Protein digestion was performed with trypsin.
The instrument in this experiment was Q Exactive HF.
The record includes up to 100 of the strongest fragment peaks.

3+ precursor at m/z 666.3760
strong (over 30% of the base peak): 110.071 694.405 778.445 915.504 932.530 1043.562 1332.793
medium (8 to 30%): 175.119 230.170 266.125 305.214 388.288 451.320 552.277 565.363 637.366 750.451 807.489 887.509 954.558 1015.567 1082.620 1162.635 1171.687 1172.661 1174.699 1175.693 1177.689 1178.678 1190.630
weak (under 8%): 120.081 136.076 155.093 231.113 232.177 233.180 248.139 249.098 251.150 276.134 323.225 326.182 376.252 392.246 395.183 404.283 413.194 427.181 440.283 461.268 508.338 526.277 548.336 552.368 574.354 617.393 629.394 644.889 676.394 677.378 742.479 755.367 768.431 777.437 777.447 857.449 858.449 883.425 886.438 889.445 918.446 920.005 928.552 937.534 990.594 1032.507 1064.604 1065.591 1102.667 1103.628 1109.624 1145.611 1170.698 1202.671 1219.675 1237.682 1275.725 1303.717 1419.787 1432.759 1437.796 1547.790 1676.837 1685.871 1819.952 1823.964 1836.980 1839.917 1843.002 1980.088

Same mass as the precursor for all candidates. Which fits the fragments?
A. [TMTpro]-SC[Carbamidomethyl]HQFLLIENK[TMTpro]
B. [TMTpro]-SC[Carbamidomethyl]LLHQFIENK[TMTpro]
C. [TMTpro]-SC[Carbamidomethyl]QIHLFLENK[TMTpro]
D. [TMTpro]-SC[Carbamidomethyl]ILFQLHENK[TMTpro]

B

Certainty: 99%
What each peak is: y1 451.320, y2 565.363, y3 694.405, y4 807.489, y5 954.558, y6 1082.620, y7 1219.675, b1 392.246, b2 552.277, b4 778.445, b5 915.504, b6 1043.562, b7 1190.630, b8 1303.717, b9 1432.759, y2-17 548.336, y3-18 676.394, y3-17 677.378, y5-17 937.534, y6-18 1064.604, y6-17 1065.591, a3 637.366, a4 750.451, a5 887.509, a6 1015.567, a7 1162.635, a8 1275.725, int. QF-28 248.139, int. LH 251.150, int. HQ 266.125, int. QF 276.134, int. HQF 413.194, int. LHQF 526.277, imm H 110.071, imm F 120.081, tag ion 305.214